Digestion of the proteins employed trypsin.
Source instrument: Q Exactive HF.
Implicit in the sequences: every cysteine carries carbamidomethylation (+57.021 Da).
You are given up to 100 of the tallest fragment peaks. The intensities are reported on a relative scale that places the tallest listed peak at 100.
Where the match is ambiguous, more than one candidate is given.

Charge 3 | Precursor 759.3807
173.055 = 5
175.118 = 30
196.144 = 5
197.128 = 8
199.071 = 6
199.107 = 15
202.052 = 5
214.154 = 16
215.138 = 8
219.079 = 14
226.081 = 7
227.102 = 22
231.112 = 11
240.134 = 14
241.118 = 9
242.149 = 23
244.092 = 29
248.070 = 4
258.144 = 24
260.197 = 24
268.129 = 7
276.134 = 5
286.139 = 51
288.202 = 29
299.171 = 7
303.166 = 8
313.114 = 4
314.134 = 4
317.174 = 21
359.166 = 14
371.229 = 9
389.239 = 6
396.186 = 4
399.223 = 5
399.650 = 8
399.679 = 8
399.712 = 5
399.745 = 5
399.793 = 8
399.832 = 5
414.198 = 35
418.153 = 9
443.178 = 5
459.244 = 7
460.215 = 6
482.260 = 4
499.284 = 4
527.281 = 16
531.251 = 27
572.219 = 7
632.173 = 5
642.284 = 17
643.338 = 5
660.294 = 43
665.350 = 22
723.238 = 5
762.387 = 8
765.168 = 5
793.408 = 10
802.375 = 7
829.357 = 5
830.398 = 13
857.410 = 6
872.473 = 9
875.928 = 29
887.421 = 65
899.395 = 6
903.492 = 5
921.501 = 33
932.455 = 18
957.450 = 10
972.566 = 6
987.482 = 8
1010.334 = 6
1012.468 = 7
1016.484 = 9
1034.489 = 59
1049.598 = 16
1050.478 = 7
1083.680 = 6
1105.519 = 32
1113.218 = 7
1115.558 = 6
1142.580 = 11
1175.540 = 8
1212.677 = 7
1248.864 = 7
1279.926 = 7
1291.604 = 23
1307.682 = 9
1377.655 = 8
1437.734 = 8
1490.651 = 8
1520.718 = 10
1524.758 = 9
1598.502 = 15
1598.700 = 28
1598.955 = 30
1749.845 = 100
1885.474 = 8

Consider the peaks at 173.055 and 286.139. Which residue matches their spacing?
The separation is 113.084, consistent with leucine or isoleucine (L/I) at residue mass 113.084.

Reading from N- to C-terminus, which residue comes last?
K, that is, lysine.

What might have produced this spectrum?
1) DGLQLPESEEEKKQFEELK [99%]

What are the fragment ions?
1749.845 = y(14), 286.139 = b(3), 414.198 = b(4), 921.501 = y(7), 258.144 = a(3), 260.197 = y(2), 665.350 = y(5), 1049.598 = y(8), 527.281 = b(5), 793.408 = y(6), 1307.682 = y(10), 371.229 = y(3)-H2O, 987.482 = y(16)-NH3(2+), 762.387 = y(12)(2+), 268.129 = b(3)-H2O, 572.219 = PESEE internal, 299.171 = GLQ internal, 389.239 = y(3), 903.492 = y(7)-H2O, 173.055 = b(2), 443.178 = PESE internal, 499.284 = a(5), 314.134 = PES internal, 396.186 = b(4)-H2O

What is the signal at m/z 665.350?
The ion y(5) accounts for m/z 665.350: the last 5 residues (FEELK), charge 1+.

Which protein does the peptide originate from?
Putative heat shock protein (A0A3Q0KHG3), residues 534 to 552 (shared; other genes: 1).

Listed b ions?
b2, b3, b4 and b5.